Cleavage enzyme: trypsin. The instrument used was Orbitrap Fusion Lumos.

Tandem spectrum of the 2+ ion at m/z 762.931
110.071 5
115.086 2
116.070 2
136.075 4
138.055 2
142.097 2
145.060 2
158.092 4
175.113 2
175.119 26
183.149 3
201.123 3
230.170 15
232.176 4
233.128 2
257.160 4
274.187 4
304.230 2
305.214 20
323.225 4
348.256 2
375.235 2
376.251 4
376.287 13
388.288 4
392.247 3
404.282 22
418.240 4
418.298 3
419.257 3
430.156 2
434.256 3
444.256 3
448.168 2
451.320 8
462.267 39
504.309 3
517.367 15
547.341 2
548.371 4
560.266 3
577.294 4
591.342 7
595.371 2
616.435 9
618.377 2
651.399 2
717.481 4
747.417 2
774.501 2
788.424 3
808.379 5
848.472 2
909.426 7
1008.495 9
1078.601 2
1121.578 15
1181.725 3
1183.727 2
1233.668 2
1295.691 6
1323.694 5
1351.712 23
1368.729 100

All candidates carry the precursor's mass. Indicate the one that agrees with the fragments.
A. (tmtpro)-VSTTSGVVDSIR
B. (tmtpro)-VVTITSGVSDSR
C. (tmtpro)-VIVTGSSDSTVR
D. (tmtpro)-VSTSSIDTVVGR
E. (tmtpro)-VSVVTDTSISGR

Option: C; peptide: (tmtpro)-VIVTGSSDSTVR.

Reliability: 0.99
What each peak is:
145.060  internal GS
158.092  y1-NH3
175.119  y1
201.123  internal VT
257.160  y2-NH3
274.187  y2
305.214  intact tag
375.235  y3
376.287  a1
404.282  b1
444.256  y4-H2O
462.267  y4
517.367  b2
560.266  y5-NH3
577.294  y5
616.435  b3
717.481  b4
774.501  b5
808.379  y8
909.426  y9
1008.495  y10
1121.578  y11
1233.668  b10-H2O